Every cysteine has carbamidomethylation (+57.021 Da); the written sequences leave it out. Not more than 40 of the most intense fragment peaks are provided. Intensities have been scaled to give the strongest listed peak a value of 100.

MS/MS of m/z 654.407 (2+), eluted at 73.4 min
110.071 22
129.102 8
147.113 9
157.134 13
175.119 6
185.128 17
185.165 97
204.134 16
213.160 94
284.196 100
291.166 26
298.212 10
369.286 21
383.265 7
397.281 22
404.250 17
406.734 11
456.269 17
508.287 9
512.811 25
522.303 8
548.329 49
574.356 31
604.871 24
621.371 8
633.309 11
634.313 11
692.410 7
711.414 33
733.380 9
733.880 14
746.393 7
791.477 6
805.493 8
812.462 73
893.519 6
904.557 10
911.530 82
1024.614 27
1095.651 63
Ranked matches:
1) VLAIVTHGILSGK (very strong, 99%)
Formula: C60H106N16O16
Share of listed intensity explained: 90%
Cleavages seen: 12 of 12
Protein match: ribose-phosphate diphosphokinase (A0A0F7SVH3)
Protein's organism: Phaffia rhodozyma
Precursor neutral mass: 1306.799 Da
Order taken from the database: none
Fragment annotation: 147.11 = y1, 204.13 = y2, 291.17 = y3, 404.25 = y4, 574.36 = y6, 711.41 = y7, 812.46 = y8, 406.73 = y8 2+, 911.53 = y9, 456.27 = y9 2+, 1024.61 = y10, 512.81 = y10 2+, 1095.65 = y11, 548.33 = y11 2+, 604.87 = y12 2+, 213.16 = b2, 284.20 = b3, 397.28 = b4, 791.48 = b8, 904.56 = b9, 129.10 = y1-H2O, 893.52 = y9-H2O, 185.17 = a2, 369.29 = a4, 157.13 = int. LA-CO, 185.13 = int. LA, 298.21 = int. LAI, 110.07 = immonium H

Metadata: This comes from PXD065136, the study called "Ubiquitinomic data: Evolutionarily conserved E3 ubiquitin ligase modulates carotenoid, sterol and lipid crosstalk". The sample under study is from Phaffia rhodozyma. Sample details: strain: CBS 6938; genotype: wild type; material: cells; time: 12 h culture; extract: K-ε-GG ubiquitin remnant peptide enrichment. The digestion used trypsin. The mass spectrometer used was Q Exactive HF-X, with HCD as the fragmentation method.